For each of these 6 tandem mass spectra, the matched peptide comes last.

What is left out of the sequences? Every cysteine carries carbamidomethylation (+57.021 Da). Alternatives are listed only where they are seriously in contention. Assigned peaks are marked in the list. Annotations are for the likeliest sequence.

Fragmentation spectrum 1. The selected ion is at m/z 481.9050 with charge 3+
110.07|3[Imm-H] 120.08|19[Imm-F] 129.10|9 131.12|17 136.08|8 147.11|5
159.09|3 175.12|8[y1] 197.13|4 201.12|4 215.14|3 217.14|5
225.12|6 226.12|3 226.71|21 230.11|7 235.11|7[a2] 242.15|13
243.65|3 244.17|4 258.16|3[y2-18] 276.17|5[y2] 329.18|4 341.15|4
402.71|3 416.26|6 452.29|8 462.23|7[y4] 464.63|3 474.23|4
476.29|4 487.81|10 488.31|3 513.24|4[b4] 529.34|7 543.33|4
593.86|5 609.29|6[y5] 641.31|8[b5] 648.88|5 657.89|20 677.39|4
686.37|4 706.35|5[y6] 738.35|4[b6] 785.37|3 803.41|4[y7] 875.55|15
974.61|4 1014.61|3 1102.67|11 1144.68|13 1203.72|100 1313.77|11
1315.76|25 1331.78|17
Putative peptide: DFLHQPPFGETR (0.99)
Modifications: none | Explained intensity: 17% | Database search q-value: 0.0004 | Protein: Transmembrane protein 161A (TMEM161A, Q9NX61) | Position in protein: 291-302 | Protein's organism: Homo sapiens

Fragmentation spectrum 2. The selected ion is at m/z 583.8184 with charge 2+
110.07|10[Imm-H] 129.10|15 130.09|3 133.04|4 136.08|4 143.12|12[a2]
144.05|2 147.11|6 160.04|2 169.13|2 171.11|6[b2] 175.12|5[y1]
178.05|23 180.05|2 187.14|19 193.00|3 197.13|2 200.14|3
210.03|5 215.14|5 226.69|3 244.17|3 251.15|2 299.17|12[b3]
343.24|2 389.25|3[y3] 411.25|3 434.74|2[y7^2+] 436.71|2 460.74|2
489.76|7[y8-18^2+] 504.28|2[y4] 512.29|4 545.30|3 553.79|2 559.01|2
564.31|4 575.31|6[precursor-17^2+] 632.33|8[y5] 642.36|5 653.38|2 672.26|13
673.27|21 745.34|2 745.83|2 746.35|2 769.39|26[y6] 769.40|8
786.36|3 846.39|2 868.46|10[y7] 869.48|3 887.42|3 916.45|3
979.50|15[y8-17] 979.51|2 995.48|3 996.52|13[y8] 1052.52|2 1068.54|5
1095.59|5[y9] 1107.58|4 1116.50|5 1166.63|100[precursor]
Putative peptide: AVQVHQDTLR (0.99)
Modifications: none | Explained intensity: 52% | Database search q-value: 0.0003

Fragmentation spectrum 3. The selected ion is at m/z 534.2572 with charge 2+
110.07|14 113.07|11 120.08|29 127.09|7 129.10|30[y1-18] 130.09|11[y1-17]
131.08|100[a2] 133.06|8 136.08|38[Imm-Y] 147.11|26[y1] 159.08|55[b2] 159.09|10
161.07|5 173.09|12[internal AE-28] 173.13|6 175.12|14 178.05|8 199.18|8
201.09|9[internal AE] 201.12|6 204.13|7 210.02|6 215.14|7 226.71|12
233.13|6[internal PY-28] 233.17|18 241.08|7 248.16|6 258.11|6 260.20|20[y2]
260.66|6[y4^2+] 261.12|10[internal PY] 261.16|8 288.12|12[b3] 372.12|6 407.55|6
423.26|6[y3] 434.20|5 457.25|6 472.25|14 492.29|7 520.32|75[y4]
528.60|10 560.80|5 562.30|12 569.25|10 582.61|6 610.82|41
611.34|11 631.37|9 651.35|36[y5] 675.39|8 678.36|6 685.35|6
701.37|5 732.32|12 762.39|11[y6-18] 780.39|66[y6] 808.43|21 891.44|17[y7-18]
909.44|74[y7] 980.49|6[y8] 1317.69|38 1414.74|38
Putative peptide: SAEEMPYLK (0.99)
Modifications: none | Explained intensity: 56% | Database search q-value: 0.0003 | Protein: 6-phosphofructo-2-kinase/fructose-2,6-bisphosphatase 3 (PFKFB3, Q16875) | Position in protein: 403-411 | Protein's organism: Homo sapiens

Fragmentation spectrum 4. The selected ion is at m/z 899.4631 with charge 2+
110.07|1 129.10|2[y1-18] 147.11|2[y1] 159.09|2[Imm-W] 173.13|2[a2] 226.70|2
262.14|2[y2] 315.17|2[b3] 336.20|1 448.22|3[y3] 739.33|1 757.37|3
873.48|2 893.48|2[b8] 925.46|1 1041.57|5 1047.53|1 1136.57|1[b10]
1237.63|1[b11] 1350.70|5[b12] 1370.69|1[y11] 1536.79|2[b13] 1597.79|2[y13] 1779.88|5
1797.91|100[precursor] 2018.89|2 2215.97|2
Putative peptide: SINLPRPDNETLWDK (0.99)
Modifications: none | Explained intensity: 83% | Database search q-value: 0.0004 | Protein: Phosphorylase b kinase regulatory subunit beta (PHKB, Q93100) | Position in protein: 34-48 | Protein's organism: Homo sapiens

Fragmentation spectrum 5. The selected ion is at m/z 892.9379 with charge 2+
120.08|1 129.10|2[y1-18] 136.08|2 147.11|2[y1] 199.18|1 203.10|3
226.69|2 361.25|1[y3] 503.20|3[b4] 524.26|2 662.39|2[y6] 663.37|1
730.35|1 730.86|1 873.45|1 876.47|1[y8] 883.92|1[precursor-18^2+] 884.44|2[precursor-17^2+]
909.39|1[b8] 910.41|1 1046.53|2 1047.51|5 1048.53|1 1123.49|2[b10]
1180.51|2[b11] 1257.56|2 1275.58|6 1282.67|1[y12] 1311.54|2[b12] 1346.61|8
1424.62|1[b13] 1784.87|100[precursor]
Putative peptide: [Acetyl]-SCGRPPPDVDGMITLK (0.90)
Modifications: acetylation on the N-terminus | Explained intensity: 75% | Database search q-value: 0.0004 | Protein: Serine/arginine-rich splicing factor 8 (SRSF8, Q9BRL6) | Position in protein: 2-17 | Protein's organism: Homo sapiens

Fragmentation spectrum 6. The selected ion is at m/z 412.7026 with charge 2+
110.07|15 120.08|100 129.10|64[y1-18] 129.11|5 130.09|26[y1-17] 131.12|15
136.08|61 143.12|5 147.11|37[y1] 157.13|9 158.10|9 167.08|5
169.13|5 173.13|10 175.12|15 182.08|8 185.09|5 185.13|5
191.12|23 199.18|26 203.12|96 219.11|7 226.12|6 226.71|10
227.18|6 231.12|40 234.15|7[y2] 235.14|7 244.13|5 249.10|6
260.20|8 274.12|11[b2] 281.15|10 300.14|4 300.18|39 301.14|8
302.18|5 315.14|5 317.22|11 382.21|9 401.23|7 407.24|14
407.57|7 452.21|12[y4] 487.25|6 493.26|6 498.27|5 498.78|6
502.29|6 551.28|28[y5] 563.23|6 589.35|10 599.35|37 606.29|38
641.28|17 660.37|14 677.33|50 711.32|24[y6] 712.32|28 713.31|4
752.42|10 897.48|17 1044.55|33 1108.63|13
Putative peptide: LCVSMSK (0.90)
Modifications: only the fixed ones | Explained intensity: 18% | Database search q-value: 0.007 | Protein: Midasin (MDN1, Q9NU22) | Position in protein: 94-100 | Protein's organism: Homo sapiens

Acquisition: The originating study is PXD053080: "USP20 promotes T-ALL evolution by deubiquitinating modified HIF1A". The sample material stems from Homo sapiens. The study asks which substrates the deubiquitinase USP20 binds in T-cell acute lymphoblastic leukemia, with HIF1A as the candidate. Protein digestion was performed with trypsin. Instrument: Orbitrap Exploris 480. Note that fragments of known charge are reported as if singly charged.